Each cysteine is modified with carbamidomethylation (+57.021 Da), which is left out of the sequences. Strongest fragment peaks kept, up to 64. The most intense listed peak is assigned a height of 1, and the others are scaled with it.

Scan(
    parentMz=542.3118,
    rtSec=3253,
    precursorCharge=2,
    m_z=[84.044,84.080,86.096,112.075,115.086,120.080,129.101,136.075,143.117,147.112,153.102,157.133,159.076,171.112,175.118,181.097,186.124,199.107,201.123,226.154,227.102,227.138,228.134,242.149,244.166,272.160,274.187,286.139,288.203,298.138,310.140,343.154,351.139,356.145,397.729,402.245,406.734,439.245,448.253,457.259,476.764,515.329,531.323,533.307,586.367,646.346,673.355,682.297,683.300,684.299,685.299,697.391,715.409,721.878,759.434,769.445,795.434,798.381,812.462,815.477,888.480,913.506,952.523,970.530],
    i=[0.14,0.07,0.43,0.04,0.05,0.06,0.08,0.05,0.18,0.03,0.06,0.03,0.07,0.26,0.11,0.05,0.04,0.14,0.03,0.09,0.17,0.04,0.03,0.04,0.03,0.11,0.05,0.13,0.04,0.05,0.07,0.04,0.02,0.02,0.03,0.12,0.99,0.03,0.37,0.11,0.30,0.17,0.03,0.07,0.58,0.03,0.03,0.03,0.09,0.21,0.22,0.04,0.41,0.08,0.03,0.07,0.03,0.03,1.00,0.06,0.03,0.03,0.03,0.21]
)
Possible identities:
#1 IGTPEALNLR, probability 99%
Modified residues: none
Chemical formula: C47H82N14O15
Precursor error: +0.6 ppm
Explained intensity: 76%
Cleavages seen: 9 of 9
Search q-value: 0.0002
Organism: Pisum sativum
Fragment matches: 812.46 = y7; 406.73 = y7 2+; 586.37 = y5; 86.10 = immonium L/I; 715.41 = y6; 448.25 = y8-H2O 2+; 476.76 = y9-H2O 2+; 171.11 = b2; 970.53 = y9; 143.12 = a2; 227.10 = internal PE; 515.33 = y4; 84.04 = immonium E-H2O; 199.11 = internal TP; 402.25 = y3; 175.12 = y1; 272.16 = b3; 457.26 = y8 2+; 533.31 = prec-H2O 2+; 159.08 = internal GT; 153.10 = b2-H2O; 298.14 = internal PEA; 181.10 = internal TP-H2O; 288.20 = y2; 228.13 = internal LN; 397.73 = y7-H2O 2+; 795.43 = y7-NH3; 913.51 = y8; 244.17 = a3; 952.52 = y9-H2O

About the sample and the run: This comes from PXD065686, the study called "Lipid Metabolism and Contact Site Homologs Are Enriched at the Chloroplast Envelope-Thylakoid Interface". The biological source of the sample is Lathyrus oleraceus. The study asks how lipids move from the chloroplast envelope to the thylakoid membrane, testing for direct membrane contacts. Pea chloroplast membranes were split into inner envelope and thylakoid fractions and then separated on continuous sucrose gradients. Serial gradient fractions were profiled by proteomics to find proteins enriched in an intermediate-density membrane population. Conditions of this sample: material: chloroplast membrane fraction; extract: sucrose gradient membrane fraction, in-gel tryptic digest. The peptides come from proteins digested with trypsin. What were the spectra measured on? Orbitrap Eclipse.